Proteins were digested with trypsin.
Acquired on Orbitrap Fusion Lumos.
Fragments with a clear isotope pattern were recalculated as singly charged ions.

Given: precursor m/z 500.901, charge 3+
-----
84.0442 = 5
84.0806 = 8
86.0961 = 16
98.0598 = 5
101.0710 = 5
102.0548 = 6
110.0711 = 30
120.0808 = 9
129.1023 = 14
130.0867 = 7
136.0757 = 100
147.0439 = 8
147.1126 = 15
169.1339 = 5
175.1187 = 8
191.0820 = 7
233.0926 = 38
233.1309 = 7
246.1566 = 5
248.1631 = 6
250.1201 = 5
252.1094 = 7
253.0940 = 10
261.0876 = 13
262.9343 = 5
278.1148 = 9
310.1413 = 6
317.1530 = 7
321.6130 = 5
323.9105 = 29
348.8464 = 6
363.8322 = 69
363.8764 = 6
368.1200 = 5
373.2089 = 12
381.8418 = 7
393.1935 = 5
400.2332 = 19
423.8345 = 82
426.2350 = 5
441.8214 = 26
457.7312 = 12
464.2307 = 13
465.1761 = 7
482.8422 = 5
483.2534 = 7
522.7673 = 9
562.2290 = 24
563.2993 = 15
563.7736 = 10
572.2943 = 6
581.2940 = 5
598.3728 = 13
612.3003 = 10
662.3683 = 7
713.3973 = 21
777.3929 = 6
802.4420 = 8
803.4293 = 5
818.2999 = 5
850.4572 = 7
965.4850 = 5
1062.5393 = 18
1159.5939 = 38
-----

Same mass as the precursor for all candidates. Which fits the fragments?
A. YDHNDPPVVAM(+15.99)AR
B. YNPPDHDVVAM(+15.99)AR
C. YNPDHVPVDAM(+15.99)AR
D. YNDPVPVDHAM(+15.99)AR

B, sequence YNPPDHDVVAM(+15.99)AR. A count of matched b and y ions gives 6 for A, 11 for B, 7 for C and 6 for D.

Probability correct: 99%
Explained peaks:
  175.12 y(1)
  246.16 y(2)
  393.19 y(3)
  464.23 y(4)
  563.30 y(5)
  662.37 y(6)
  777.39 y(7)
  457.73 y(8)^2
  563.77 y(10)^2
  612.30 y(11)^2
  278.11 b(2)
  400.23 y(4)-CH4SO
  598.37 y(6)-CH4SO
  713.40 y(7)-CH4SO
  850.46 y(8)-CH4SO
  965.49 y(9)-CH4SO
  1062.54 y(10)-CH4SO
  1159.59 y(11)-CH4SO
  261.09 b(2)-NH3
  250.12 a(2)
  310.14 internal-PPD
  368.12 internal-DHD
  465.18 internal-PDHD
  562.23 internal-PPDHD
  110.07 immonium H
  136.08 immonium Y